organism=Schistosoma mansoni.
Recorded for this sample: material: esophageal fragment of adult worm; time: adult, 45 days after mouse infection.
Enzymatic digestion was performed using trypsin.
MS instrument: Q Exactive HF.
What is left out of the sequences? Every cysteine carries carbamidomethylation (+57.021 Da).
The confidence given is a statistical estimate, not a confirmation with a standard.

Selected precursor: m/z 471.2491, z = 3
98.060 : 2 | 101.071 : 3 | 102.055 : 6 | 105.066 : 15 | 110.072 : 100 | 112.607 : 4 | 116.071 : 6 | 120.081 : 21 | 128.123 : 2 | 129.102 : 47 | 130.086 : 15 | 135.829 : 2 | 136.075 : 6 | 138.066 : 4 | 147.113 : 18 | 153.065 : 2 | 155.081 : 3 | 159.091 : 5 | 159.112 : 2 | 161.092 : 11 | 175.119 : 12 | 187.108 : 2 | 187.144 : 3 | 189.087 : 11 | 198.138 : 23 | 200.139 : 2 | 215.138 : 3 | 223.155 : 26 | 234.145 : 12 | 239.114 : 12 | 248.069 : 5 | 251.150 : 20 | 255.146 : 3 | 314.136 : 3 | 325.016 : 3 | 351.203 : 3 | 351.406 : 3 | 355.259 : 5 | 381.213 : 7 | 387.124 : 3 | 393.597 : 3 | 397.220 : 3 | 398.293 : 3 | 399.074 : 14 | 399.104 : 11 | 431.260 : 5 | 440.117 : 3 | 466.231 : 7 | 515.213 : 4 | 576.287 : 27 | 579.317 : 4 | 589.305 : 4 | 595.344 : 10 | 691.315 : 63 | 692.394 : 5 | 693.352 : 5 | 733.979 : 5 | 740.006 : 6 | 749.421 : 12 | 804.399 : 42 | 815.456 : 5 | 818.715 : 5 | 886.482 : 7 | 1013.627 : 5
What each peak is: 147.113 y1; 234.145 y2; 381.213 y3; 595.344 y5; 692.394 y6; 749.421 y7; 886.482 y8; 189.087 b2; 129.102 y1-H2O; 130.086 y1-NH3; 161.092 a2; 110.072 imm(H); 120.081 imm(F)
Suggested sequence: TSVHTHGPTIFSK
Est. probability: 99%
Molecular formula: C63H98N18O19; Intensity explained: 40%; Taxon: Schistosoma mansoni; Measured neutral mass: 1410.725 Da; Order not shown by the fragments: T1-S2, V3-T5, T9-I10